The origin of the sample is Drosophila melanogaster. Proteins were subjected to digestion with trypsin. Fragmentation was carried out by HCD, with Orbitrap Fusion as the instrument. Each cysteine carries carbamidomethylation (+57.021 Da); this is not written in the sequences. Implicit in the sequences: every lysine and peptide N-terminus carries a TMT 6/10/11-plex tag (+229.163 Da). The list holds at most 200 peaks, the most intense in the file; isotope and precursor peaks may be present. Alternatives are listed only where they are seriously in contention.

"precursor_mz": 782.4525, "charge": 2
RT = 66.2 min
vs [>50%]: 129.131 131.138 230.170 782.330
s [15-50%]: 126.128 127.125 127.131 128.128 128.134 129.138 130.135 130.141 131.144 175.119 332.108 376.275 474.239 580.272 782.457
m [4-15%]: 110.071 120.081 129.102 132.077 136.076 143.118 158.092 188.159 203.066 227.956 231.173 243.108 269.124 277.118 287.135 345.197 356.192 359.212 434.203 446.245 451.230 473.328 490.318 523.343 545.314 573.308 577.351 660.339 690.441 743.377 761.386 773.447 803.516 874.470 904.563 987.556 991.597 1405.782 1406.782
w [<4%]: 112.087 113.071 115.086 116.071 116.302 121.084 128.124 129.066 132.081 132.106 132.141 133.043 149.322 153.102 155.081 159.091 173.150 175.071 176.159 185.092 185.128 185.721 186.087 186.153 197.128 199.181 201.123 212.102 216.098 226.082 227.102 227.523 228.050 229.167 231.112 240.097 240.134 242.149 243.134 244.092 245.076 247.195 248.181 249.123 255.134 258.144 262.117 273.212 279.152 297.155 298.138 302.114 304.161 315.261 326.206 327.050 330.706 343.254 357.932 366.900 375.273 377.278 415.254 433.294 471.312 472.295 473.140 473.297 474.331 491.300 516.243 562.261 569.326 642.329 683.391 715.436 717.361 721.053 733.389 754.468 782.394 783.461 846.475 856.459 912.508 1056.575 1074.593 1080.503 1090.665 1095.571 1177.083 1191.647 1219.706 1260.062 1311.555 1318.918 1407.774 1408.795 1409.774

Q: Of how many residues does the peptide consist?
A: Its length is 10 residues.

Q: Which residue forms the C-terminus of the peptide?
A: Lysine, i.e. K.

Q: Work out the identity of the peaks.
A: 376.275: y1 +K, 490.318: y2 +N, 577.351: y3 +S, 803.516: y5 +LL, 904.563: y6 +T, 991.597: y7 +S, 1090.665: y8 +V, 1219.706: y9 +E, 345.197: b1 +D, 474.239: b2 +E, 573.308: b3 +V, 660.339: b4 +S, 761.386: b5 +T, 874.470: b6 +L, 987.556: b7 +L, 1074.593: b8 +S, 642.329: b4-H2O, 743.377: b5-H2O, 856.459: b6-H2O, 1056.575: b8-H2O, 446.245: a2, 545.314: a3, 733.389: a5, 846.475: a6, 773.447: precursor-H2O(2+), 782.457: precursor(2+), 415.254: int STLL, 230.170: whole tag, 126.128: reporter, 127.125: reporter, 127.131: reporter, 128.124: reporter, 128.128: reporter, 128.134: reporter, 129.131: reporter, 129.138: reporter, 130.135: reporter, 130.141: reporter, 131.138: reporter, 131.144: reporter, 231.173: whole tag iso1, 377.278: y1 iso1

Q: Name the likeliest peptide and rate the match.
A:
  DEVSTLLSNK (confidence 99%)

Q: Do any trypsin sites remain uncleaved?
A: Zero missed sites.

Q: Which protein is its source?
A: Replication factor C subunit 1 (Gnf1, P35600), residues 524 to 533.

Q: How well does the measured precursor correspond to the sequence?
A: m/z (calc) = 782.4533; error = -1.1 ppm.